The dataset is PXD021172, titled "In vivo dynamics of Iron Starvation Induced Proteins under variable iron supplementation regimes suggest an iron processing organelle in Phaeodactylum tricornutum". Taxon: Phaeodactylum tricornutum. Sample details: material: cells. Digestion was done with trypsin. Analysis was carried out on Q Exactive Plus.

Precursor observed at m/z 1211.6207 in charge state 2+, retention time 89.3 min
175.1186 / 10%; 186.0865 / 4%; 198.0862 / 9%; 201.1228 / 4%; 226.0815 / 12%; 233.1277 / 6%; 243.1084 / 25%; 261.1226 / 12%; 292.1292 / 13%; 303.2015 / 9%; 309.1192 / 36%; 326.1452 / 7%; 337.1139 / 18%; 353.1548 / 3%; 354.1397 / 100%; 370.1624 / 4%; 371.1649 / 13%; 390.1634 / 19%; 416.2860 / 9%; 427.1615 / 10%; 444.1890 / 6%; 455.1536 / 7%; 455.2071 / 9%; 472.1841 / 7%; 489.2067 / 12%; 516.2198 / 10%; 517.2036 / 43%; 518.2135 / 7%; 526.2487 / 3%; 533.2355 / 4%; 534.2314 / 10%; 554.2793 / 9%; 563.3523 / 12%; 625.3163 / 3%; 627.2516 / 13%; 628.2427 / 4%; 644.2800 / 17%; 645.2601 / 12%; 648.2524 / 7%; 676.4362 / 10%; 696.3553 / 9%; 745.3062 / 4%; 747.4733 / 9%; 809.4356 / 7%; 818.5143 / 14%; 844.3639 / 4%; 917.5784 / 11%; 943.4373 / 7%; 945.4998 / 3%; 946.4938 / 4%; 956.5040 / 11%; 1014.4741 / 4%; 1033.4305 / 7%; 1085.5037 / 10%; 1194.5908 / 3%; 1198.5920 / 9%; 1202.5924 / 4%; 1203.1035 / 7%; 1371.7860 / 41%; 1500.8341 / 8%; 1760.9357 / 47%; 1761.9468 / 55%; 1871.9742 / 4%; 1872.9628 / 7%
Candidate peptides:
1) [+57.0215]-QGQYQPYEPEEVVAALFIGVK 0.80
2) something else 0.20
Neutral mass: 2421.227 Da
Fragment annotation:
y3 +GVK	303.2015
y4 +I	416.2860
y5 +F	563.3523
y6 +L	676.4362
y7 +A	747.4733
y8 +A	818.5143
y9 +V	917.5784
y13	1371.7860
y14 +E	1500.8341
y16 +PY	1760.9357
b1 +[+57.0215]-Q	186.0865
b2 +G	243.1084
b3 +Q	371.1649
b4 +Y	534.2314
y17-NH3	1871.9742
b2-NH3	226.0815
b3-H2O	353.1548
b3-NH3	354.1397
b4-H2O	516.2198
b4-NH3	517.2036
b5-H2O	644.2800
b5-NH3	645.2601
b8-H2O	1033.4305
precursor-H2O++	1202.5924
precursor-NH3++	1203.1035
PY-CO internal	233.1277
PY internal	261.1226
QY internal	292.1292
PYE internal	390.1634
PEEVV internal	554.2793
PEEVVA internal	625.3163
PYEPEE internal	745.3062
y16 isotope	1761.9468
y17-NH3 isotope	1872.9628